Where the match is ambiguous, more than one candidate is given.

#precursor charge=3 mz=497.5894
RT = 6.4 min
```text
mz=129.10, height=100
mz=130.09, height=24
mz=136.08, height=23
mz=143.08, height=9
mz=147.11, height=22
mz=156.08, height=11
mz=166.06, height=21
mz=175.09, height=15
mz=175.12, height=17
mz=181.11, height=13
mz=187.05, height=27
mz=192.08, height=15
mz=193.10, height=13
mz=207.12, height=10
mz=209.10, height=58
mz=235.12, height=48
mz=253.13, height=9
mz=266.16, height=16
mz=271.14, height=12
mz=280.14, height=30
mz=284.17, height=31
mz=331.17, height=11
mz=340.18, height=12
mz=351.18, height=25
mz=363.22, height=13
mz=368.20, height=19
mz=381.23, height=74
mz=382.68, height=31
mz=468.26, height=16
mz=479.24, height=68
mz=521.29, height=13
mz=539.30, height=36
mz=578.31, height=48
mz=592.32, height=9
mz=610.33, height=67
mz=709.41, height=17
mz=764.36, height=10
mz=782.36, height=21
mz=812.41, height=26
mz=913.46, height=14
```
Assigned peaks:
y1: 147.11
y2: 284.17
y3: 381.23
y4: 468.26
y5: 539.30
y6: 610.33
y7: 709.41
y8: 812.41
y9: 913.46
b2: 209.10
b3: 280.14
b4: 351.18
b5: 479.24
b6: 578.31
b7^2: 340.18
b8: 782.36
y1-H2O: 129.10
y1-NH3: 130.09
y2-H2O: 266.16
y3-H2O: 363.22
y5-H2O: 521.29
y6-H2O: 592.32
b7-H2O^2: 331.17
b8-H2O: 764.36
b8-H2O^2: 382.68
a2: 181.11
internal-AA: 143.08
internal-PH-CO: 207.12
internal-PH: 235.12
internal-AAQ: 271.14
Peptide: AHAAQVTCVAASPHK
Assignment confidence: almost certain
Elemental formula: C63H103N21O19S; Monoisotopic mass: 1489.7460 Da; Mass error: +0.3 ppm; Bonds covered: 13 of 14; From protein: Methylosome protein WDR77 (WDR77, Q9BQA1); Protein's organism: Homo sapiens; Residues whose order the peaks leave open: A1-H2

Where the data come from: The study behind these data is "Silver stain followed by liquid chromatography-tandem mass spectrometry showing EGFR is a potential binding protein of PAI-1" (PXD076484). Organism: Homo sapiens. Conditions of this sample: strain: Panc-1; material: pancreatic ductal adenocarcinoma cells; treatment: pull-down with bait Flag-PAI-1; extract: anti-Flag immunoprecipitate. Enzymatic digestion was performed using trypsin. Instrument: Q Exactive Plus; fragmentation: HCD.